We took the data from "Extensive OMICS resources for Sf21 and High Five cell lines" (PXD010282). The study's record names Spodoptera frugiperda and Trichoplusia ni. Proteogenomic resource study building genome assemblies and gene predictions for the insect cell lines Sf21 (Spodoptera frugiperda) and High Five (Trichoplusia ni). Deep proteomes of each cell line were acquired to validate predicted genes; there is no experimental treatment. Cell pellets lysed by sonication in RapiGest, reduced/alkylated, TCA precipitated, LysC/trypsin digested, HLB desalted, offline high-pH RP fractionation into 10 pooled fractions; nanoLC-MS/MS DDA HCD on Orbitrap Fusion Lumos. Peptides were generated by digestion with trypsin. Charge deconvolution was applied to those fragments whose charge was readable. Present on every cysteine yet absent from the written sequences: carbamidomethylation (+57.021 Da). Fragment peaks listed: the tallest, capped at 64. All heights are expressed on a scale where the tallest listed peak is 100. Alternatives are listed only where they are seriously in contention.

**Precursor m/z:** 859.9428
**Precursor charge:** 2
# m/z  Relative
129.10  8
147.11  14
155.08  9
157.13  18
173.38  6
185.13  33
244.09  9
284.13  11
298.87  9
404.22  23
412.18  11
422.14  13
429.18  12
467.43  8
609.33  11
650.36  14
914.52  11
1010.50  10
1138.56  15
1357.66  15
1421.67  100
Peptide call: ALLPGEGAAM(ox)AAFVAEGK - 90%
Formula: C76H123N19O24S; Calculated mass: 1717.8709 Da; Error: +0.1 ppm; Intensity explained: 76%; Backbone bonds with an ion: 7 of 17; Measured neutral mass: 1717.871 Da
Fragment annotation:
- 129.10: y1-H2O
- 147.11: y1
- 155.08: int. PG
- 157.13: a2
- 185.13: b2
- 244.09: int. GEG
- 284.13: int. PGE
- 404.22: y4
- 412.18: int. PGEGA
- 650.36: y6
- 1010.50: y10
- 1138.56: y12
- 1421.67: y15